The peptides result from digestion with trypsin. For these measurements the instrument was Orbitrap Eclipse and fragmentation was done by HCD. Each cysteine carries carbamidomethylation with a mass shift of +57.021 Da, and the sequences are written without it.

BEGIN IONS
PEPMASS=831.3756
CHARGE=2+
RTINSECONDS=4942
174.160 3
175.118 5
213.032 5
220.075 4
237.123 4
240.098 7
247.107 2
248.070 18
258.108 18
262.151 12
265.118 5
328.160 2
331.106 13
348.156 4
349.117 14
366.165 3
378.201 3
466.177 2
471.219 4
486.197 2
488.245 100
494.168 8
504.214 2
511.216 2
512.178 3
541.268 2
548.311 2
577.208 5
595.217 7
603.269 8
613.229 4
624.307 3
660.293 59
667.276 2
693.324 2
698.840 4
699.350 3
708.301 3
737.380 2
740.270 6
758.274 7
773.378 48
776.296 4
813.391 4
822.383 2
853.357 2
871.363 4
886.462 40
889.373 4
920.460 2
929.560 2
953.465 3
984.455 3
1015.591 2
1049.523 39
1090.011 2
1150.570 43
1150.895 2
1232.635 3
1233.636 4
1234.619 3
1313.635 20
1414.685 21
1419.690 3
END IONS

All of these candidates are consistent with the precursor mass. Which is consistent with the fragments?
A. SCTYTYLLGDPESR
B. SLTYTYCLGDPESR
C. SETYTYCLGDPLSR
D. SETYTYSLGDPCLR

The answer is A, SCTYTYLLGDPESR. Compare the matched b and y ions: 17 for A, 7 for B, 2 for C and 1 for D.

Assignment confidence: 0.99
Assignments:
y1+ 175.118
a2+ 220.075
int. TY-CO 237.123
int. TY-H2O 247.107
b2+ 248.070
y2+ 262.151
int. TY 265.118
b3-H2O+ 331.106
int. TYT-H2O 348.156
b3+ 349.117
int. TYT 366.165
int. TYL 378.201
y4-NH3+ 471.219
y4+ 488.245
b4-H2O+ 494.168
b4+ 512.178
int. YTYL 541.268
b5-H2O+ 595.217
y5+ 603.269
b5+ 613.229
y6+ 660.293
y12-H2O++ 698.840
b6-H2O+ 758.274
y7+ 773.378
b6+ 776.296
b7-H2O+ 871.363
y8+ 886.462
b7+ 889.373
b8-H2O+ 984.455
y9+ 1049.523
y10+ 1150.570
y11+ 1313.635
y12+ 1414.685